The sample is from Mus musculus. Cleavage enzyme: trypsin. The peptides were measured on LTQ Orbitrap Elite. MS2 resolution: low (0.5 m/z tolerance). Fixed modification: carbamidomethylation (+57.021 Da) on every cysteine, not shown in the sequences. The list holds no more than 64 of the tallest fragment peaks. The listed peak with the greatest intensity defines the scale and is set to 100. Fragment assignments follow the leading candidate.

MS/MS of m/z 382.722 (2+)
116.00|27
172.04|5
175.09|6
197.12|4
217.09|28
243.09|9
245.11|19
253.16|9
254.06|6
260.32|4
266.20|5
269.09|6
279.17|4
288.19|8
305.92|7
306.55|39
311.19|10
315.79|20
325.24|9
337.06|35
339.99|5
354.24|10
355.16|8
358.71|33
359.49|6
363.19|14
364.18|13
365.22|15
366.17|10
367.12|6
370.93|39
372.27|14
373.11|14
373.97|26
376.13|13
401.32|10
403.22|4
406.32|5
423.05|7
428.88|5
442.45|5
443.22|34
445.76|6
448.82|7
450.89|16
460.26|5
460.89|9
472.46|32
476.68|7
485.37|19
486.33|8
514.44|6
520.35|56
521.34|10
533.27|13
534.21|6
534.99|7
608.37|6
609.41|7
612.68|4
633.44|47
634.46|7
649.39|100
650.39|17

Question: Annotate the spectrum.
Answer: 373.11 -> y4 | 520.35 -> y5 | 633.44 -> y6 | 217.09 -> a2 | 245.11 -> b2 or y2 | 373.97 -> parent-H2O++ | 521.34 -> y5 13C | 634.46 -> y6 13C

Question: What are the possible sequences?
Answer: MLFAGIL - very likely